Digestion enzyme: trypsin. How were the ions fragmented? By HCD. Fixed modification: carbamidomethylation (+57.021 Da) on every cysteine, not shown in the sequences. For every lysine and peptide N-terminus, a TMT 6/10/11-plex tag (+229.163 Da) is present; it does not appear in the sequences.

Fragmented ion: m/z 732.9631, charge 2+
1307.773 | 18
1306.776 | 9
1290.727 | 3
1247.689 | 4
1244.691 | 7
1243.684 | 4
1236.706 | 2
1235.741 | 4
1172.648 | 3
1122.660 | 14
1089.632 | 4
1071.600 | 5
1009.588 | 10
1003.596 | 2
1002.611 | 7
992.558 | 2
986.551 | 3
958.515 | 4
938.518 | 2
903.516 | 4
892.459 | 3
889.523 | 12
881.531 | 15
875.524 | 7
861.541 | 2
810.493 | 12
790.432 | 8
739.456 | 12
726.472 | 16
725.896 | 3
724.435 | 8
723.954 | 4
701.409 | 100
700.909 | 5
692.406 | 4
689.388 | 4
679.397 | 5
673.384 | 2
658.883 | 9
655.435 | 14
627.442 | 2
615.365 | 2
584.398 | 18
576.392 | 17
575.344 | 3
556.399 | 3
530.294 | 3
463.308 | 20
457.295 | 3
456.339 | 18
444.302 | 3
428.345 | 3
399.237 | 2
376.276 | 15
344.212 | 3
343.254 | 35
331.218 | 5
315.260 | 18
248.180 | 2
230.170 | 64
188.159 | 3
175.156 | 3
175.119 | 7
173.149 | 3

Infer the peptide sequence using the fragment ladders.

For the precursor at m/z 732.9631 in charge state 2+, the neutral mass is 1463.912 Da.

y series, C-terminal end first, starting from the mass of water plus a proton (19.018):
y1 376.276: +357.258 = K(+229.16)
y2 463.308: +87.032 = S
y3 576.392: +113.084 = L/I
y4 739.456: +163.064 = Y
y5 810.493: +71.037 = A
y6 881.531: +71.038 = A
y7 1009.588: +128.057 = Q
From the last y ion to the intact peptide (MH+): 455.33 = tentatively L/I + L/I, after taking off the terminal +229.16

b-ion series, N-terminus onward, starting at 1.007 (a proton):
b1 343.254: +342.247 = L/I with the terminal +229.16
b2 456.339: +113.085 = L/I
b3 584.398: +128.059 = Q
b4 655.435: +71.037 = A
b5 726.472: +71.037 = A
b7 1002.611: +276.139 = possibly L/I + Y
Going from the last b ion to the whole peptide (MH+ minus water): 444.30 = possibly K(+229.16) + S

Result: LLQAAYLSK, 1463.912 Da (calculated). The masses do not tell L from I, so that choice is not read from the ladders.

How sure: 99%
What each peak is: 230.170 tag ion, 343.254 b1, 463.308 y2, 456.339 b2, 584.398 b3, 315.260 a1, 576.392 y3, 726.472 b5, 881.531 y6, 376.276 y1, 655.435 b4, 810.493 y5, 739.456 y4, 1009.588 y7, 1002.611 b7, 723.954 p-H2O^2, 428.345 a2, 556.399 a3, 992.558 y7-NH3, 627.442 a4